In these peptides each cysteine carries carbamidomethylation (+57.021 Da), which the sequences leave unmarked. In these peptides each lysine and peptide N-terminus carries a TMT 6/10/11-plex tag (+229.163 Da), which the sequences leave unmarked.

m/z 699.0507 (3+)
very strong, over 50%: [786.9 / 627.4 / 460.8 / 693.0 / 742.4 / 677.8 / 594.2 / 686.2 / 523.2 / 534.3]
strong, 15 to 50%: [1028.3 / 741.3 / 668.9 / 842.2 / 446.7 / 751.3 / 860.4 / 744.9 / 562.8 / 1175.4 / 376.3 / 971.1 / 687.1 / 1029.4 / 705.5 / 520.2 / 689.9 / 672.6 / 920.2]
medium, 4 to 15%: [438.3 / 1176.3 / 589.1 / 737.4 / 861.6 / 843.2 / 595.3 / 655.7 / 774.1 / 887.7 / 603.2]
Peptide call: QTLNPHFGETFAFK
Posterior probability: 99%
Modifications: only the fixed ones; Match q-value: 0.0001; Protein match: Synaptotagmin-5 (Syt5, Q9R0N5); Protein positions: 167-180; Precursor neutral mass: 2094.130 Da
Peak identities: y1 at 376.3; y9+++ at 438.3; b6++ at 460.8; y2 at 523.2; b7++ at 534.3; b8++ at 562.8; y3 at 594.2; y3 13C at 595.3; b9++ at 627.4; b10-H2O++ at 668.9; b10++ at 677.8; b4 at 686.2; b4 13C at 687.1; precursor-H2O+++ at 693.0; y10++ at 705.5; y4 at 741.3; b11-H2O++ at 742.4; b11++ at 751.3; b12++ at 786.9; y5 at 842.2; y5 13C at 843.2; b13++ at 860.4; b6 at 920.2; y7 at 1028.3; y7 13C at 1029.4; y8 at 1175.4; y8 13C at 1176.3

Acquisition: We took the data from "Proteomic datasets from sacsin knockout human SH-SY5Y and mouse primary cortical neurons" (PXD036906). Sample from Mus musculus. Proteins were cut into peptides with trypsin. Fragmentation used: CID. Fragment tolerance: 0.5 m/z.